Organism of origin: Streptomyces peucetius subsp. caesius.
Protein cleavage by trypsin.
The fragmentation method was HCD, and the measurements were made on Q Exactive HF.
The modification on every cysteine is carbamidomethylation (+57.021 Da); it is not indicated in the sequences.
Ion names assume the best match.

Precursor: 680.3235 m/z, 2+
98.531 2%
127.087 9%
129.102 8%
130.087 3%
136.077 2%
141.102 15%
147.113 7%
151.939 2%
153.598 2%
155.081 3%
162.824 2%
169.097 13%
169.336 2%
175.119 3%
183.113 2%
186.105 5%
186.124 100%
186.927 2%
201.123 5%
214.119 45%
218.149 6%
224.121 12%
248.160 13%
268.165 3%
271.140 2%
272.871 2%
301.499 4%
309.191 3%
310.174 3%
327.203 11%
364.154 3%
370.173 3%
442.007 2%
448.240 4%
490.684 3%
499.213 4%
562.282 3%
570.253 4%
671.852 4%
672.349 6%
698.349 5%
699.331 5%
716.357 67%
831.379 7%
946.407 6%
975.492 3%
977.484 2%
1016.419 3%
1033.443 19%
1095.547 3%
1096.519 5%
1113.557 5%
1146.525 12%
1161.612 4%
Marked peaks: 147.113: y1+ +K, 218.149: y2+ +A, 448.240: y4+ +TE, 562.282: y5+ +N, 716.357: y7+ +PG, 831.379: y8+ +D, 946.407: y9+ +D, 1033.443: y10+ +S, 1146.525: y11+ +L, 214.119: b2+ +NV, 327.203: b3+ +L, 129.102: y1-H2O+, 130.087: y1-NH3+, 201.123: y2-NH3+, 698.349: y7-H2O+, 699.331: y7-NH3+, 1016.419: y10-NH3+, 309.191: b3-H2O+, 310.174: b3-NH3+, 186.124: a2+, 127.087: int. PG-CO, 155.081: int. PG, 370.173: int. PGNT, 499.213: int. PGNTE, 570.253: int. PGNTEA
Possible sequences:
1. NVLSDDPGNTEAK	0.99
Modified residues: none | Precursor mass error: +0.8 ppm | Protein: Tetratricopeptide repeat protein (OGH68_25280, A0ABY6IBT1) | Neutral mass: 1358.632 Da | Residues whose order the peaks leave open: N1-V2, P7-G8, T10-E11